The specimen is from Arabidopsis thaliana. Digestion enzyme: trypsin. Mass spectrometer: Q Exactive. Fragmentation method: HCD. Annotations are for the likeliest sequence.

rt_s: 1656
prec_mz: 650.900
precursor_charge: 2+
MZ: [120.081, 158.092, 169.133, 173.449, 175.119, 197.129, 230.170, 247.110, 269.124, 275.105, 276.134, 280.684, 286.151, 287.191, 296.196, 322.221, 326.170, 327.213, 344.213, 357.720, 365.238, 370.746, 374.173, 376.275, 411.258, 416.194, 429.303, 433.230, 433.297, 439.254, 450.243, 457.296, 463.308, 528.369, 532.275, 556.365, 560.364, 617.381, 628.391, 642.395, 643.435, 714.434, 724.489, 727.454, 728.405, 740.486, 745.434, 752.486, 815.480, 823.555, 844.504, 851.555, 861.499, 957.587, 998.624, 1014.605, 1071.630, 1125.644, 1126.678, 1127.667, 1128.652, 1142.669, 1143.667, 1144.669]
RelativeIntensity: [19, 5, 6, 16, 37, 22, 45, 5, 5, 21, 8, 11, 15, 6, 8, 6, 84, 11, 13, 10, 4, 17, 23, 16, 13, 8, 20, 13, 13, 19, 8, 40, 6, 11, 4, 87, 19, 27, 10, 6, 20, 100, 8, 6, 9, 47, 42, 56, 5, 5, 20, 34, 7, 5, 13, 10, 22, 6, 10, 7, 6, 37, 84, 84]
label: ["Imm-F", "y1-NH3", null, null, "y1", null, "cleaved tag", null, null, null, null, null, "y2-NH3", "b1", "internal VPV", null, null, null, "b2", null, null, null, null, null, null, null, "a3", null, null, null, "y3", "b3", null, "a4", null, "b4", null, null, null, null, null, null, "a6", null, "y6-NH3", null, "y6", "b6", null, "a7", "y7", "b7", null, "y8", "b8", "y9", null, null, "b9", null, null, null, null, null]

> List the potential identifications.
[+229.1629]-GGIVPVVFQR
ID confidence: high, 99%